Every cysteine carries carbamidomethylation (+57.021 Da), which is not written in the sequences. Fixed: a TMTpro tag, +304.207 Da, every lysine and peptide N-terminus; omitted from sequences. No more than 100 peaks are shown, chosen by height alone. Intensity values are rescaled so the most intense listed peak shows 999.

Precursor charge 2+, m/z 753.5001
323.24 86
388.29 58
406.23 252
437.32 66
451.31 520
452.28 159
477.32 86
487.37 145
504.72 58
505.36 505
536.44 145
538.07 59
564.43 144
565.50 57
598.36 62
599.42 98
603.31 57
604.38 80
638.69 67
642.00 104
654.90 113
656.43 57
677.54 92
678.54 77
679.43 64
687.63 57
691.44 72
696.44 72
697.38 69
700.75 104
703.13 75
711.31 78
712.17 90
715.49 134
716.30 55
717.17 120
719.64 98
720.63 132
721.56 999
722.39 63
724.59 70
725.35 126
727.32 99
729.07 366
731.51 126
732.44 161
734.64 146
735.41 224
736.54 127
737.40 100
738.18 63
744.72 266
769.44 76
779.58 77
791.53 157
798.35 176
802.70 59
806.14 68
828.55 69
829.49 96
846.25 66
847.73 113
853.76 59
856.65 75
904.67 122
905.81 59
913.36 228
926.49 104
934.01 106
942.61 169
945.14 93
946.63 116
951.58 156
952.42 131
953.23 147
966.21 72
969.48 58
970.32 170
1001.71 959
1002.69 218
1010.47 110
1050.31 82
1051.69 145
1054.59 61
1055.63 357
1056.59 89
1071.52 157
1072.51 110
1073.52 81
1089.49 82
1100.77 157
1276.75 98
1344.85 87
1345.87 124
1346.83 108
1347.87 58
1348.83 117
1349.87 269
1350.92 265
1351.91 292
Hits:
  TVPINLIK | confident
Monoisotopic mass: 1504.9838 Da
Error: +1.2 ppm
Intensity explained: 34%
Bonds covered: 7 of 7
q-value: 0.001
Protein's organism: Homo sapiens
Residues the ladder does not order: none
Explained peaks: y1 +K 451.31, y2 +I 564.43, y3 +L 677.54, y4 +N 791.53, y5 +I 904.67, y6 +P 1001.71, y7 +V 1100.77, b1 +T 406.23, b2 +V 505.36, b4 +PI 715.49, b5 +N 829.49, b6 +L 942.61, b7 +I 1055.63, b2-H2O 487.37, a2 477.32, precursor-H2O++ 744.72, y1 isotope 452.28, y2 isotope 565.50, b4 isotope 716.30, y5 isotope 905.81, y6 isotope 1002.69, b7 isotope 1056.59

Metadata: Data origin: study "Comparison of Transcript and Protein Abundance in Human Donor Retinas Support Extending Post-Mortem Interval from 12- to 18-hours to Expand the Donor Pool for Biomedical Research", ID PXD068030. Organism: Homo sapiens. The sample: material: retina (macular punch inferior to fovea); mixed in multiplex: post-mortem interval 12 h and 18 h, 7 donors; fraction: high pH fraction 34% acetonitrile. The sample was digested using trypsin. Data were collected with CID fragmentation on Orbitrap Eclipse. Fragment masses are of low resolution, good to about 0.5 m/z.